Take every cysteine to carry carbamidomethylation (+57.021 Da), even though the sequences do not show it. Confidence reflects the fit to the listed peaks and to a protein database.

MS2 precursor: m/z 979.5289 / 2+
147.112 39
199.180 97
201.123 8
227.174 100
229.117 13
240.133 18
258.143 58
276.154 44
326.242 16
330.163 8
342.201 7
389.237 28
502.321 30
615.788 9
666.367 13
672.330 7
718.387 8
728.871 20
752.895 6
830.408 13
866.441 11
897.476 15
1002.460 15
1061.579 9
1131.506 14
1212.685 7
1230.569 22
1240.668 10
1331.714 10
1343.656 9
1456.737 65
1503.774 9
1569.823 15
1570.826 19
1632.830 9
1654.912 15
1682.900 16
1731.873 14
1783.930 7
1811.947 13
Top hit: IIVEGDNRPFVTDLLEK
Probability correct: 99%
Mods: none
Precursor error: -4.5 ppm
Intensity explained: 85%
Backbone bonds with an ion: 10 of 16
From protein: Nitrogen regulatory protein P-II (NITMOv2_3003, A0A0K2GEN6)
Position in protein: 6-22
Peak assignments:
y1	147.112
y2	276.154
y3	389.237
y4	502.321
y6	718.387
y9	1061.579
y11	1331.714
y11 2+	666.367
y13	1503.774
y14	1632.830
y15	1731.873
y15 2+	866.441
b2	227.174
b3	326.242
b8	897.476
b11	1240.668
b13	1456.737
b13 2+	728.871
b14	1569.823
b15	1682.900
b16	1811.947
y2-H2O	258.143
a2	199.180
a15	1654.912
internal-VT	201.123
internal-VE	229.117
internal-TDL	330.163
internal-IVE	342.201
b14 isotope	1570.826

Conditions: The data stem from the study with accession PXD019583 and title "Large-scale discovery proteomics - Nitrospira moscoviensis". organism=Nitrospira moscoviensis. Sample details: run type: fraction series; strain: M-1; genome: NZ_CP011801.1; material: cells; medium: NOB mineral salts medium with nitrite; setting: membrane bioreactor, steady state; extract: soluble protein fraction, high pH reversed-phase fractionated; fraction: high pH fraction 6. Peptides were generated by digestion with trypsin. Acquisition instrument: Q Exactive.